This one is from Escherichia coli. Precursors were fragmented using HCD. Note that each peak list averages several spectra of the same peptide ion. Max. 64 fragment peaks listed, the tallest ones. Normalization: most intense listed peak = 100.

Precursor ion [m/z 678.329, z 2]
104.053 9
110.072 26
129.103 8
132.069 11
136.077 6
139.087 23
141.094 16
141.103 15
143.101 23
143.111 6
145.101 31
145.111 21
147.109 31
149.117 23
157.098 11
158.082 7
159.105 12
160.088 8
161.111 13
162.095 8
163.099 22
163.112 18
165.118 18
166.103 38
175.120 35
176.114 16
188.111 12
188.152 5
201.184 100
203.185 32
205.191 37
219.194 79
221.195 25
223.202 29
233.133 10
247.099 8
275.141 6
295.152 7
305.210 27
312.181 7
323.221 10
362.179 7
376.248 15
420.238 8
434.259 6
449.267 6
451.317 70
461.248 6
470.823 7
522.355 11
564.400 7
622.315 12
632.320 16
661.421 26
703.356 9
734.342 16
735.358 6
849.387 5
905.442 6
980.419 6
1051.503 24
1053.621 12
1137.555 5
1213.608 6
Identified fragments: Imm-M = 104.053; Imm-H = 110.072; Imm-Y = 136.077; y1 = 175.120; y2-NH3 = 295.152; cleaved tag = 305.210; y2 = 312.181; b1 = 376.248; b3 = 622.315; b4-H2O = 703.356; y5 = 734.342; y6 = 849.387; y7 = 980.419
Best hit: [iTRAQ8plex]-AMDVYC[Carbamidomethyl]HR
Estimated confidence: very likely, 90%
Lower-ranked matches: -
PTMs: an iTRAQ 8-plex tag on the N-terminus and carbamidomethylation on C6
Formula: C50[13C]7H90N17[15N]O16S2
Theoretical neutral mass: 1354.6429 Da
Share of listed intensity explained: 16%
Protein match: Acetate kinase (ackA, P0A6A3)
Protein positions: 302-309
Species: Escherichia coli
Order not shown by the fragments: V4-C6